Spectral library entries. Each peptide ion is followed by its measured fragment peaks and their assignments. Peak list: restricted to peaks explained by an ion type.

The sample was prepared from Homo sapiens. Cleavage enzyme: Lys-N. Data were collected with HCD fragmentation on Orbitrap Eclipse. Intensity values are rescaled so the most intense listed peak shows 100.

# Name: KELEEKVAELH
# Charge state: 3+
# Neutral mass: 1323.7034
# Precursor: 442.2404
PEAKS
156.08;100(y1) 171.11;6(int VA) 215.14;12(int EL-CO) 240.13;20(b2-H2O) 241.12;9(b2-NH3)
243.13;9(int EL) 269.16;24(y2) 300.16;5(int VAE) 348.70;5(y6++) 354.20;5(b3-NH3)
372.18;6(int ELE) 398.20;8(y3) 413.23;8(y7++) 420.23;5(b7-NH3++) 436.24;5(precursor-H2O+++)
436.57;18(precursor-NH3+++) 468.74;6(y8-H2O++) 469.24;48(y4) 482.26;6(b4-H2O) 483.24;5(b4-NH3)
534.29;12(y9++) 568.31;26(y5) 589.81;8(y10-H2O++) 598.81;15(y10++) 611.31;5(b5-H2O)
612.29;10(b5-NH3) 629.31;12(b5) 696.41;8(y6) 757.42;16(b6) 825.44;5(y7)
Certainty: confident